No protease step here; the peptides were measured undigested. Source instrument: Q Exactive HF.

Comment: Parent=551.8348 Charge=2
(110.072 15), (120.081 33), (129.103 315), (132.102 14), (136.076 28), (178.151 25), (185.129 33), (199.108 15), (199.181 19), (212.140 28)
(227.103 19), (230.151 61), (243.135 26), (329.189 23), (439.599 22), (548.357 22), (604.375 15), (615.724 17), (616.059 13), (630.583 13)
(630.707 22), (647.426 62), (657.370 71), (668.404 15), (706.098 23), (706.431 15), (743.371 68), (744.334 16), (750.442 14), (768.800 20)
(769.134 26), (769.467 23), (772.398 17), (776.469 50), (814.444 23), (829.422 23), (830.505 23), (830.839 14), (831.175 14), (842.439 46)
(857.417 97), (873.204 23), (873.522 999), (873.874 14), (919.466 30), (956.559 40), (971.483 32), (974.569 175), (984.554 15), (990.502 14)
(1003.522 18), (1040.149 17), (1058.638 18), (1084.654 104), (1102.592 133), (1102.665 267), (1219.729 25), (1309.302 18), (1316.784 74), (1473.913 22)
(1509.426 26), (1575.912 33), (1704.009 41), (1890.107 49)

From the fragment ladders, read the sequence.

Precursor (2+) at m/z 551.8348: neutral mass 1101.655 Da.

y series from the C-terminal end, starting value H2O + H+ (19.018):
y? 548.357: +529.339 = a gap of unknown composition
y? 647.426: +99.069 = V
y? 776.469: +129.043 = E
y? 873.522: +97.053 = P
y? 974.569: +101.047 = T
Step from the last y ion to MH+: 128.09 = K

For the b series, read from the N-terminus and start from a proton (1.007):
b2 230.151: +229.144 = perhaps K + T (order unknown)
b? 668.404: +438.253 = a gap of unknown composition
Remaining mass between the last b ion and MH+ - H2O: 416.25 = a gap of unknown composition

The complement of y 548.357 lies 113.09 from b 668.404: L/I

Partial sequence: KTPEVL<416.25>. I and L are not distinguished.

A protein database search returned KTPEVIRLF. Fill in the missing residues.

416.25: RLF, 416.254 by calculation
Peptide mass: 1101.655 Da (calculated).

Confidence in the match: confident
Fragment assignments: {"y4": 548.357, "y5": 647.426, "y6": 776.469, "y7": 873.522, "y8": 974.569, "b2": 230.151, "b6": 668.404, "y8-H2O": 956.559, "b2-H2O": 212.140, "p": 1102.665, "int. TP": 199.108, "int. PE": 227.103, "imm. F": 120.081}